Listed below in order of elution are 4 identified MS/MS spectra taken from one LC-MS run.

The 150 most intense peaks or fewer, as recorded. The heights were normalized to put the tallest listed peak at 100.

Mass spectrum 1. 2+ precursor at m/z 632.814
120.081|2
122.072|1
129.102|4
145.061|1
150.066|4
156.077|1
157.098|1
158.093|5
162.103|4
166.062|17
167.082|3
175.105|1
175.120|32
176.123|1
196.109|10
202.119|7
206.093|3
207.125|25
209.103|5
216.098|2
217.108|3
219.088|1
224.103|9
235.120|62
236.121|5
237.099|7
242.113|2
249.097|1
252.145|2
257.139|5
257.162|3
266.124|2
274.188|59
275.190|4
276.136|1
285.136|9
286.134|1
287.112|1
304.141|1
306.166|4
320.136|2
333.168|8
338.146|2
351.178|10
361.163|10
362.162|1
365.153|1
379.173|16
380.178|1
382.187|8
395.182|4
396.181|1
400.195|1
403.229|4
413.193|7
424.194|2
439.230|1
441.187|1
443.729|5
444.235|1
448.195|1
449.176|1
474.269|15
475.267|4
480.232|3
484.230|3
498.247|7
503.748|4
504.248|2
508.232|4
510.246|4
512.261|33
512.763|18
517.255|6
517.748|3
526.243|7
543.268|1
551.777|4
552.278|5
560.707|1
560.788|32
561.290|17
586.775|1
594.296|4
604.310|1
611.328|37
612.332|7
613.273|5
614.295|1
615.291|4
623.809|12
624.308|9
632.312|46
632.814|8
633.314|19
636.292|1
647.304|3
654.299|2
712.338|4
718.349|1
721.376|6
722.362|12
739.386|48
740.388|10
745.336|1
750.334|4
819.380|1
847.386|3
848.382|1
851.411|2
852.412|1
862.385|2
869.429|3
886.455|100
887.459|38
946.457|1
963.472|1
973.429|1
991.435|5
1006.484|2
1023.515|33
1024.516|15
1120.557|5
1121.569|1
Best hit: GSPHFQHAEVR
Certainty: 0.99
Mods: none
Bond coverage: 10 of 10
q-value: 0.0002
Fragment assignments: y1 = 175.120, y2 = 274.188, y3 = 403.229, y4 = 474.269, y5 = 611.328, y5^2 = 306.166, y6 = 739.386, y7 = 886.455, y7^2 = 443.729, y8 = 1023.515, y8^2 = 512.261, y9 = 1120.557, y9^2 = 560.788, y10^2 = 604.310, b2 = 145.061, b3 = 242.113, b4 = 379.173, b5 = 526.243, b6 = 654.299, b7^2 = 396.181, b9 = 991.435, y1-NH3 = 158.093, y2-NH3 = 257.162, y5-NH3 = 594.296, y6-H2O = 721.376, y6-NH3 = 722.362, y7-NH3 = 869.429, y8-NH3 = 1006.484, y8-NH3^2 = 503.748, y9-H2O^2 = 551.777, y9-NH3^2 = 552.278, b3-H2O = 224.103, b4-H2O = 361.163, b5-H2O = 508.232, b6-H2O = 636.292, b9-H2O = 973.429, a4 = 351.178, a5 = 498.247, precursor-H2O^2 = 623.809, precursor^2 = 632.814, internal PH-CO = 207.125, internal HA = 209.103, internal PH = 235.120, internal HF-CO = 257.139, internal QH = 266.124, internal FQ = 276.136, internal HF = 285.136, internal HAE-H2O = 320.136, internal HAE = 338.146, internal PHF = 382.187, internal HFQ = 413.193, internal FQHA = 484.230, internal PHFQ = 510.246, internal PHFQH = 647.304, internal PHFQHA = 718.349, imm(F) = 120.081, y1 13C = 176.123, internal PH 13C = 236.121, y2 13C = 275.190, b4 13C = 380.178, y7^2 13C = 444.235, y8-NH3^2 13C = 504.248, y8^2 13C = 512.763, y9^2 13C = 561.290, y5 13C = 612.332, precursor-H2O^2 13C = 624.308, y6 13C = 740.388, y7 13C = 887.459, y8 13C = 1024.516, y9 13C = 1121.569

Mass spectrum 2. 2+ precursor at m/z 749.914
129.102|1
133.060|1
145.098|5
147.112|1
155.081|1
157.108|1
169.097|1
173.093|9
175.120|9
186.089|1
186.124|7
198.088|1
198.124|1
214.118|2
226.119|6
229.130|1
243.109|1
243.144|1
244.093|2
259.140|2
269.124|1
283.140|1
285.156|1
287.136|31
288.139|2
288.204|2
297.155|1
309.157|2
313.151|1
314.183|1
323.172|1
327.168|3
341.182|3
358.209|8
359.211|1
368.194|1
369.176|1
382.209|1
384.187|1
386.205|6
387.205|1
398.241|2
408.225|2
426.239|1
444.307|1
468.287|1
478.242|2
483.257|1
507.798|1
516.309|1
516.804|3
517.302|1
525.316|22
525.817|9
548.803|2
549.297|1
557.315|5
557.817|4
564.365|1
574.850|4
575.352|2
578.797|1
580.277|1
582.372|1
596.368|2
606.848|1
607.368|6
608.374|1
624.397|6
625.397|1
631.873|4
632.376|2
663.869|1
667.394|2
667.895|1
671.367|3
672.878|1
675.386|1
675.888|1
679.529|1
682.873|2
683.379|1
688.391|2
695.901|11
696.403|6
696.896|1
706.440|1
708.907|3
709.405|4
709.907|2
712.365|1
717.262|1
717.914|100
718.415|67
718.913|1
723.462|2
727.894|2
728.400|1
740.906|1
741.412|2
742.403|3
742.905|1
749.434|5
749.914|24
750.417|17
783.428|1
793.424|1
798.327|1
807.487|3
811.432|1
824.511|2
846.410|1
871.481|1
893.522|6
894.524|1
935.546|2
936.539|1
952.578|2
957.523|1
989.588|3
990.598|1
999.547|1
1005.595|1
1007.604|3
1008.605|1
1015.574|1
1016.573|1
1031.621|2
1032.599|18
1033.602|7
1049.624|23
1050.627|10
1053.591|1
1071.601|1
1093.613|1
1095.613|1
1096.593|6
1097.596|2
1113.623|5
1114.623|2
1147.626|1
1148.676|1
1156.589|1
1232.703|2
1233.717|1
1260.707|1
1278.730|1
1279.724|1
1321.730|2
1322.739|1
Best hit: TANVPQTVPM(+15.99)RLR
Certainty: 0.99
Mods: oxidation on M10
Bond coverage: 9 of 12
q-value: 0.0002
Fragment assignments: y1 = 175.120, y2 = 288.204, y3 = 444.307, y5 = 688.391, y8 = 1016.573, y9 = 1113.623, y9^2 = 557.315, y10^2 = 606.848, y11^2 = 663.869, b2 = 173.093, b3 = 287.136, b4 = 386.205, b5 = 483.257, b7 = 712.365, b8 = 811.432, y1-H2O = 157.108, y5-CH4SO = 624.397, y5-NH3 = 671.367, y6-CH4SO = 723.462, y7-CH4SO = 824.511, y7-NH3 = 871.481, y8-CH4SO = 952.578, y8-NH3 = 999.547, y9-CH4SO = 1049.624, y9-H2O = 1095.613, y9-NH3 = 1096.593, y9-CH4SO^2 = 525.316, y9-NH3^2 = 548.803, y10-CH4SO^2 = 574.850, y11-CH4SO^2 = 631.873, b2-H2O = 155.081, b3-H2O = 269.124, b4-H2O = 368.194, b4-NH3 = 369.176, b8-H2O = 793.424, b11-CH4SO = 1147.626, b12-CH4SO = 1260.707, a2 = 145.098, a3 = 259.140, a4 = 358.209, precursor-CH4SO^2 = 717.914, precursor-H2O^2 = 740.906, precursor^2 = 749.914, internal ANV = 285.156, internal PQT-H2O = 309.157, internal PQT = 327.168, internal ANVP = 382.209, internal VPQT = 426.239, b3 13C = 288.139, a4 13C = 359.211, b4 13C = 387.205, y9-CH4SO^2 13C = 525.817, y9^2 13C = 557.817, y10-CH4SO^2 13C = 575.352, y5-CH4SO 13C = 625.397, y11-CH4SO^2 13C = 632.376, precursor-CH4SO^2 13C = 718.415, precursor-CH4SO^2 13C2 = 718.913, precursor-H2O^2 13C = 741.412, precursor^2 13C = 750.417, y9-CH4SO 13C = 1050.627, y9-NH3 13C = 1097.596, y9 13C = 1114.623

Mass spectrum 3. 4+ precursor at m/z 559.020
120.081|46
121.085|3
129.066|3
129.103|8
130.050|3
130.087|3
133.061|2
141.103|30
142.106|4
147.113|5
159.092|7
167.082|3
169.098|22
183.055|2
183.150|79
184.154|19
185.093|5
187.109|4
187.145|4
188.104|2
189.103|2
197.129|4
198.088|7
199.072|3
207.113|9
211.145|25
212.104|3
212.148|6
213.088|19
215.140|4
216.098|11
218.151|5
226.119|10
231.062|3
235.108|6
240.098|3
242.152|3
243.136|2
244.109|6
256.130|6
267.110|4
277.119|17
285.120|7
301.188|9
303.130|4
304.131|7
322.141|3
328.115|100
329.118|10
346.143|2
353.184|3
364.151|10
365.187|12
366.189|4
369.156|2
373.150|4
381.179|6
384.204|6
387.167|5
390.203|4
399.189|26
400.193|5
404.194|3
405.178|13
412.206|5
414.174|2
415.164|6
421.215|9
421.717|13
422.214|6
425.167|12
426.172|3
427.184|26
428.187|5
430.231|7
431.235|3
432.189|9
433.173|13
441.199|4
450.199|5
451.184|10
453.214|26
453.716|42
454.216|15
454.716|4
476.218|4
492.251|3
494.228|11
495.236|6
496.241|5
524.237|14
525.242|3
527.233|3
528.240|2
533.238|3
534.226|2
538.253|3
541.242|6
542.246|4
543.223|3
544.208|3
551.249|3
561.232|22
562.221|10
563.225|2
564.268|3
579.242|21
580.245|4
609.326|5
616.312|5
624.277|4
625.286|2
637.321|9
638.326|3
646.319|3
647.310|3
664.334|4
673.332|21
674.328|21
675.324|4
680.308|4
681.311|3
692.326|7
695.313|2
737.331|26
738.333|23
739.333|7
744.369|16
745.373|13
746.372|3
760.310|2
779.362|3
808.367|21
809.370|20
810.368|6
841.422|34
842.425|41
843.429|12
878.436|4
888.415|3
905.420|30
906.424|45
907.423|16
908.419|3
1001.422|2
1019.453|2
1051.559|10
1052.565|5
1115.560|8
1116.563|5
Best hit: QSSFEIPDDVPLPAGWEM(+15.99)AK
Certainty: 0.99
Mods: oxidation on M18
Bond coverage: 14 of 19
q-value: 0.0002
Fragment assignments: y1 = 147.113, y2 = 218.151, y3 = 365.187, y4 = 494.228, y5 = 680.308, y6 = 737.331, y7 = 808.367, y8 = 905.420, y8^2 = 453.214, y10 = 1115.560, b2 = 216.098, b3 = 303.130, b4 = 450.199, b5 = 579.242, b6 = 692.326, y1-H2O = 129.103, y1-NH3 = 130.087, y3-CH4SO = 301.188, y4-CH4SO = 430.231, y4-H2O = 476.218, y5-CH4SO = 616.312, y6-CH4SO = 673.332, y7-CH4SO = 744.369, y8-CH4SO = 841.422, y8-CH4SO^2 = 421.215, y10-CH4SO = 1051.559, b2-H2O = 198.088, b2-NH3 = 199.072, b3-H2O = 285.120, b4-H2O = 432.189, b4-NH3 = 433.173, b5-H2O = 561.232, b5-NH3 = 562.221, b9-H2O = 1001.422, a2 = 188.104, a5 = 551.249, a6 = 664.334, internal PAG = 226.119, internal SSF-H2O = 304.131, internal SSF = 322.141, internal PDD = 328.115, internal SFE-H2O = 346.143, internal SFE = 364.151, internal GWE = 373.150, internal FEI = 390.203, internal PDDV = 427.184, internal IPDD = 441.199, internal SSFE = 451.184, internal PDDVP = 524.237, internal PAGWE = 541.242, internal PDDVPL = 637.321, imm(F) = 120.081, imm(W) = 159.092, imm(F) 13C = 121.085, internal PDD 13C = 329.118, y3 13C = 366.189, internal PDDV 13C = 428.187, y4-CH4SO 13C = 431.235, y4 13C = 495.236, internal PDDVP 13C = 525.242, internal PAGWE 13C = 542.246, b5-NH3 13C = 563.225, b5 13C = 580.245, internal PDDVPL 13C = 638.326, y5 13C = 681.311, y6 13C = 738.333, y6 13C2 = 739.333, y7-CH4SO 13C = 745.373, y7-CH4SO 13C2 = 746.372, y7 13C = 809.370, y7 13C2 = 810.368, y10-CH4SO 13C = 1052.565, y10 13C = 1116.563

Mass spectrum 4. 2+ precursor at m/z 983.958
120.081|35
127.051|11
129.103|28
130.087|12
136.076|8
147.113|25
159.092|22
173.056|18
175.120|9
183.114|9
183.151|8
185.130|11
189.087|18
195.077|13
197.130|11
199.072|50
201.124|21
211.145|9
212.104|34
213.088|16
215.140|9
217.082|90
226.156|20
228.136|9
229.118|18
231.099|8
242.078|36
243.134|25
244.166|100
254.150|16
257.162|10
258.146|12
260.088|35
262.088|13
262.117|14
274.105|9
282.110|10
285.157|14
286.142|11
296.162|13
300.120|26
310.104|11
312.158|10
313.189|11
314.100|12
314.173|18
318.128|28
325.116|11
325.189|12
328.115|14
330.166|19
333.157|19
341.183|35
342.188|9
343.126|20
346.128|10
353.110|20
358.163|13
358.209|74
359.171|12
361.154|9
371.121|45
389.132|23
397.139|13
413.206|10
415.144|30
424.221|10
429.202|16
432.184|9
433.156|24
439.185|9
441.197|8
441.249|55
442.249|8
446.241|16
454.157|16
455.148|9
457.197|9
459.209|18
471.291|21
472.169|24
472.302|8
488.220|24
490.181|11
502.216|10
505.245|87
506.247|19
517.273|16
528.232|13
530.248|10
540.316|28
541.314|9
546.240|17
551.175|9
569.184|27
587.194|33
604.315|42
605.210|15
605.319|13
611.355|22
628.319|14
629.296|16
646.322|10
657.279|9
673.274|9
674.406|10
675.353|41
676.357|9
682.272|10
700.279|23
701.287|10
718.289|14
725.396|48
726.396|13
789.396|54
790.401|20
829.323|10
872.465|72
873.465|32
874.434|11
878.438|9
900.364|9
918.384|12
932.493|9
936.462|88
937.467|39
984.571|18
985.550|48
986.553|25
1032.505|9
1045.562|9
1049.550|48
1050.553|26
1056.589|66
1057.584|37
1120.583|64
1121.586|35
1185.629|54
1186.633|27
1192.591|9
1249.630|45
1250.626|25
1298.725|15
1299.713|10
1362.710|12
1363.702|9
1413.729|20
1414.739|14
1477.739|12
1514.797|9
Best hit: GDSETDLEALFNAVM(+15.99)NPK
Certainty: 0.99
Mods: oxidation on M15
Bond coverage: 16 of 17
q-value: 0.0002
Fragment assignments: y1 = 147.113, y2 = 244.166, y3 = 358.209, y4 = 505.245, y5 = 604.315, y6 = 675.353, y7 = 789.396, y8 = 936.462, y9 = 1049.550, y10 = 1120.583, y11 = 1249.630, y12 = 1362.710, y13 = 1477.739, b2 = 173.056, b3 = 260.088, b4 = 389.132, b5 = 490.181, b6 = 605.210, b7 = 718.289, y1-H2O = 129.103, y1-NH3 = 130.087, y2-H2O = 226.156, y3-NH3 = 341.183, y4-CH4SO = 441.249, y4-NH3 = 488.220, y5-CH4SO = 540.316, y6-CH4SO = 611.355, y7-CH4SO = 725.396, y8-CH4SO = 872.465, y9-CH4SO = 985.550, y10-CH4SO = 1056.589, y11-CH4SO = 1185.629, y14-CH4SO = 1514.797, b3-H2O = 242.078, b4-H2O = 371.121, b5-H2O = 472.169, b6-H2O = 587.194, b7-H2O = 700.279, b8-H2O = 829.323, b9-H2O = 900.364, internal AL = 185.130, internal SE-CO = 189.087, internal SE-H2O = 199.072, internal DL-CO = 201.124, internal NP = 212.104, internal ET-H2O = 213.088, internal LE-CO = 215.140, internal SE = 217.082, internal DL = 229.118, internal ET = 231.099, internal LE = 243.134, internal M(+15.99)N = 262.088, internal NAV = 285.157, internal LEA-H2O = 296.162, internal TDL-H2O = 312.158, internal LEA = 314.173, internal ETD-H2O = 328.115, internal TDL = 330.166, internal FNA = 333.157, internal ETD = 346.128, internal DLE = 358.163, internal VM(+15.99)N = 361.154, internal DLEA = 429.202, internal DSET = 433.156, internal ALFN = 446.241, internal ETDL = 459.209, imm(F) = 120.081, y3-NH3 13C = 342.188, y4-CH4SO 13C = 442.249, y4 13C = 506.247, y5 13C = 605.319, y6 13C = 676.357, b7-H2O 13C = 701.287, y7-CH4SO 13C = 726.396, y7 13C = 790.401, y8-CH4SO 13C = 873.465, y8 13C = 937.467, y9-CH4SO 13C = 986.553, y9 13C = 1050.553, y10-CH4SO 13C = 1057.584, y10 13C = 1121.586, y11-CH4SO 13C = 1186.633, y11 13C = 1250.626, y12 13C = 1363.702

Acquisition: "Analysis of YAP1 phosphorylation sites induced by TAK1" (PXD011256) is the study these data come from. The biological material was derived from Homo sapiens. The study maps YAP residues phosphorylated by the kinase TAK1. Flag-tagged YAP was immunoprecipitated from HEK293T cells co-transfected with HA-tagged wild-type TAK1 or a kinase-dead TAK1 mutant, and its phosphorylation sites were compared by LC-MS/MS. Anti-Flag immunoprecipitation of YAP from transfected HEK293T cells, trypsin digestion 16 h, C18 ZipTip desalting; nano-LC (Easy nLC, 12 cm C18 1.9 µm column) on LTQ Orbitrap Elite; label-free phosphosite quantitation by extracted ion chromatograms. The sample: strain: HEK293T; material: cells; genotype: Flag-YAP with HA-TAK1 kinase-dead overexpression; extract: anti-Flag immunoprecipitate (YAP). The digestion used trypsin. Precursors were fragmented using HCD; instrument: LTQ Orbitrap Elite.